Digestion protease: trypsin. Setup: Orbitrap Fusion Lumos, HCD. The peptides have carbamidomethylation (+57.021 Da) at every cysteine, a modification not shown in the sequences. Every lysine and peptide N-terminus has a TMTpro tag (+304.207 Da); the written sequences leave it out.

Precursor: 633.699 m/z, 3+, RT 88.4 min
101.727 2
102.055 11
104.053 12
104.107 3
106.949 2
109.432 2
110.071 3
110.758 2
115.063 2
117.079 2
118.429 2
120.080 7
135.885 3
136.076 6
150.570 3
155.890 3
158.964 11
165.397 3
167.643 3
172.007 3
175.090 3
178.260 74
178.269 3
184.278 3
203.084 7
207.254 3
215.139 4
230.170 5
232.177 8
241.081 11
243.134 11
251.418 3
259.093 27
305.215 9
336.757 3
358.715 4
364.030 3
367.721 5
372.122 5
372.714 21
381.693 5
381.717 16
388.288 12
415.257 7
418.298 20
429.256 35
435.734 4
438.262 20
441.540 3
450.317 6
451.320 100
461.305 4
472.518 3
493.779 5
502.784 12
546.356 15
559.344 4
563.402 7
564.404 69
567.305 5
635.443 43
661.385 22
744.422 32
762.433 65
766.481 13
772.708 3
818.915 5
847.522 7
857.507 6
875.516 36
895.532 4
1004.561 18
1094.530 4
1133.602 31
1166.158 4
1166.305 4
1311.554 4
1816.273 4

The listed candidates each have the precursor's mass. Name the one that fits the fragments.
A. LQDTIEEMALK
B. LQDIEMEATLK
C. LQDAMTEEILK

Candidate A.

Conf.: very strong, 99%
Assignments:
102.06 → immonium E
104.05 → immonium M
175.09 → internal-MA-CO
203.08 → internal-MA
215.14 → internal-TI
241.08 → internal-EE-H2O
243.13 → internal-IE
259.09 → internal-EE
305.22 → cleaved tag
418.30 → b1
451.32 → y1
546.36 → b2
564.40 → y2
635.44 → y3
661.39 → b3
744.42 → b4-H2O
762.43 → b4
766.48 → y4
847.52 → a5
857.51 → b5-H2O
875.52 → b5
895.53 → y5
1004.56 → b6
1133.60 → b7